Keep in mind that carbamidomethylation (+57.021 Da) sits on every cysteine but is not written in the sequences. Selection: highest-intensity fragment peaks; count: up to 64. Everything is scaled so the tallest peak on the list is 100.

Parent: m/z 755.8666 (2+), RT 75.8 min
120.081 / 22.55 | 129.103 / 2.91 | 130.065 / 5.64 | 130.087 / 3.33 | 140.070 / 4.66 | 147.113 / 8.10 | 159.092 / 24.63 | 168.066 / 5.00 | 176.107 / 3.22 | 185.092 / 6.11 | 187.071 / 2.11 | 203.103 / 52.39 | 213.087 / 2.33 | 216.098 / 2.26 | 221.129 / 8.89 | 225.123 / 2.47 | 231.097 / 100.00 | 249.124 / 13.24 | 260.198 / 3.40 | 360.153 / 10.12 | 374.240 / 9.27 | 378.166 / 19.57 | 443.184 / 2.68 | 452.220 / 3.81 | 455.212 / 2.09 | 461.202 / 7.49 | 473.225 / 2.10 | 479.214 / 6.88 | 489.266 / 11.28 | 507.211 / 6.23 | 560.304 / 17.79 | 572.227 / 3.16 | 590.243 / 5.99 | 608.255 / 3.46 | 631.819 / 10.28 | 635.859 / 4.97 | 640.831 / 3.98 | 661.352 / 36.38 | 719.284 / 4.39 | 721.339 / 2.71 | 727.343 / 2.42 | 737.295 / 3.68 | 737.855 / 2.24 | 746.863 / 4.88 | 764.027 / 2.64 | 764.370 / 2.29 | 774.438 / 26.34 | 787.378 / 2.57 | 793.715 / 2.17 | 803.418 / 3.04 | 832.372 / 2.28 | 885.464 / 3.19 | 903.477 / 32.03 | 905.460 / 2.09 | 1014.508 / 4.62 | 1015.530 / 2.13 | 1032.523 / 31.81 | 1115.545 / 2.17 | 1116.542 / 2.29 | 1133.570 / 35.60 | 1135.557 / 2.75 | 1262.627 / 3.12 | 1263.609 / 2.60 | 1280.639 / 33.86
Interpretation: TEFTEELTADNLK (confidence 99%)
Elemental formula: C65H103N15O26
Precursor mass error: -0.8 ppm
Explained intensity: 84%
Backbone bonds with an ion: 11 of 12
Protein: Protein disulfide-isomerase (WBGene00277819, A0A454Y1F8)
Fragment annotation: F immonium (120.081), y1-H2O (129.103), y1-NH3 (130.087), y1 (147.113), int(AD) (187.071), a2 (203.103), b2-H2O (213.087), int(FT-CO) (221.129), b2 (231.097), int(FT) (249.124), y2 (260.198), b3-H2O (360.153), y3 (374.240), b3 (378.166), b4-H2O (461.202), int(TEEL) (473.225), b4 (479.214), y4 (489.266), int(EFTE) (507.211), y5 (560.304), b5-H2O (590.243), b5 (608.255), y11-H2O 2+ (631.819), y6 (661.352), b6-H2O (719.284), b6 (737.295), precursor-H2O 2+ (746.863), y7 (774.438), b7-H2O (832.372), y8-H2O (885.464), y8 (903.477), y9-H2O (1014.508), y9 (1032.523), y10-NH3 (1116.542), y10 (1133.570), y11-H2O (1262.627), y11-NH3 (1263.609), y11 (1280.639)

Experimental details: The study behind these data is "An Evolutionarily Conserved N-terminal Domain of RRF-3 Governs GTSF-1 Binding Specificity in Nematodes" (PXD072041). The study covers Caenorhabditis briggsae and Pristionchus pacificus. The study tests whether the nematode GTSF-1 binds the RNA-dependent RNA polymerase RRF-3, rather than PIWI, across nematode species, and maps the binding domain. Immunoprecipitation with mass spectrometry of GTSF-1 from gravid adult lysates of C. briggsae and P. pacificus was compared with rabbit IgG control pull-downs or gtsf-1 deletion animals, with 4 biological replicates. Experimental condition: material: whole animals (gravid adults); genotype: wild type; treatment: IgG control (rabbit IgG); time: adult; extract: immunoprecipitation. Enzyme: trypsin. Acquisition details: instrument Q Exactive Plus, fragmentation HCD.